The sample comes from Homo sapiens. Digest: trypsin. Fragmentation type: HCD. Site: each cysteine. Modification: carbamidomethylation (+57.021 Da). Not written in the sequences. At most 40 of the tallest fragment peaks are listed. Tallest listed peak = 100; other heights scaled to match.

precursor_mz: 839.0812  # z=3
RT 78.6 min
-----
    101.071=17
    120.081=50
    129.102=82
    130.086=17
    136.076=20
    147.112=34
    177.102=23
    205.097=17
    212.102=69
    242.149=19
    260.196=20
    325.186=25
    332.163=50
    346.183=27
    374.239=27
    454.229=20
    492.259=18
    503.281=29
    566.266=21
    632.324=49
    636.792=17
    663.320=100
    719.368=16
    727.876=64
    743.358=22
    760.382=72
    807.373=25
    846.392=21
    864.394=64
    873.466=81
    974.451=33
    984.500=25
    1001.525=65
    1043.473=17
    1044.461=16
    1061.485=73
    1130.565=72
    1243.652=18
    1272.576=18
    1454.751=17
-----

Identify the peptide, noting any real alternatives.
LKNCGCLGASPNLEQLQEENLK [high]

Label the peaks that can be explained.
imm Q at 101.071, y1-H2O at 129.102, y1-NH3 at 130.086, y1 at 147.112, int PN at 212.102, int QL at 242.149, y2 at 260.196, int PNL at 325.186, y3 at 374.239, int PNLE at 454.229, y8-H2O++ at 492.259, y4 at 503.281, y5 at 632.324, b12++ at 636.792, y12-NH3++ at 719.368, y12++ at 727.876, y6-NH3 at 743.358, y6 at 760.382, b7 at 846.392, y7 at 873.466, b9 at 974.451, y8-NH3 at 984.500, y8 at 1001.525, b10-H2O at 1043.473, b10-NH3 at 1044.461, b10 at 1061.485, y9 at 1130.565, y10 at 1243.652, b12 at 1272.576, y12 at 1454.751

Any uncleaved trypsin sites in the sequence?
Missed after K2; count 1.

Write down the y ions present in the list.
y1, y2, y3, y4, y5, y6, y7, y8, y9, y10 and y12.